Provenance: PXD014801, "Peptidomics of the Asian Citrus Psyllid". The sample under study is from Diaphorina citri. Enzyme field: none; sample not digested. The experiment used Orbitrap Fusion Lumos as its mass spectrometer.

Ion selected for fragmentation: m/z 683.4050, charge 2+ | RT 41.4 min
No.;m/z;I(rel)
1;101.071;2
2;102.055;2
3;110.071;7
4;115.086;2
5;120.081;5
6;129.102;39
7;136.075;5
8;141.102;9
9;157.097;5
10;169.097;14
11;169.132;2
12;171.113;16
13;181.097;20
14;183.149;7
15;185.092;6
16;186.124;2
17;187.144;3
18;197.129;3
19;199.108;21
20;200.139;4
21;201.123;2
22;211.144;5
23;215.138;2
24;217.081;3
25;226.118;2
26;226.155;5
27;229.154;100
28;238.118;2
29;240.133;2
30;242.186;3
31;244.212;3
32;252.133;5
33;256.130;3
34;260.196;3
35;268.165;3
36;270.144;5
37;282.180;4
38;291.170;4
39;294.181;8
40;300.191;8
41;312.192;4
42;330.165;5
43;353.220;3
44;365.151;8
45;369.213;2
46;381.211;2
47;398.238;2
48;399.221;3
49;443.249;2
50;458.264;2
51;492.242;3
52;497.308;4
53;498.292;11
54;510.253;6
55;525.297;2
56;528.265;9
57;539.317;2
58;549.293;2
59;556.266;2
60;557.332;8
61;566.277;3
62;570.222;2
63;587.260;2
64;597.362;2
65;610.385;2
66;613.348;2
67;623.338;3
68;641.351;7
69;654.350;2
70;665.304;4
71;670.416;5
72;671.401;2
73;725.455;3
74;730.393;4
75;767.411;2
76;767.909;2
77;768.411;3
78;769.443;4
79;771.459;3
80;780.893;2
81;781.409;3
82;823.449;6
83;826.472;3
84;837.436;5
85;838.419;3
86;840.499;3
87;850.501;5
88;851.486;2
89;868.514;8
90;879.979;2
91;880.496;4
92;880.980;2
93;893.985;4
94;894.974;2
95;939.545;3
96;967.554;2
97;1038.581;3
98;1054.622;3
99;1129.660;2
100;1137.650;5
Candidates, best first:
1. PTISEIKVPTAPL - confident
PTMs: none
Share of listed intensity explained: 59%
Cleavages seen: 9 of 12
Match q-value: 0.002
Taxon: Diaphorina citri
Neutral mass: 1364.795 Da
Ions assigned: immonium E (102.06), int AP-CO (141.10), int AP (169.10), int VP-CO (169.13), a2 (171.11), b2-H2O (181.10), int TI-CO (187.14), int VP (197.13), b2 (199.11), int IS (201.12), y2-H2O (211.14), int TI (215.14), int SE (217.08), y2 (229.15), int IK (242.19), int PTA-H2O (252.13), int PTA (270.14), y3-H2O (282.18), b3-H2O (294.18), y3 (300.19), b3 (312.19), int ISE (330.17), int VPTA (369.21), b4-H2O (381.21), b4 (399.22), int ISEI (443.25), int SEIK (458.26), y5 (498.29), b5-H2O (510.25), b10-NH3^2+ (525.30), b5 (528.27), y6 (597.36), b6-H2O (623.34), b6 (641.35), y7 (725.46), b7 (769.44), b8-H2O (850.50), b8-NH3 (851.49), b8 (868.51), y10 (1054.62), b11 (1137.65)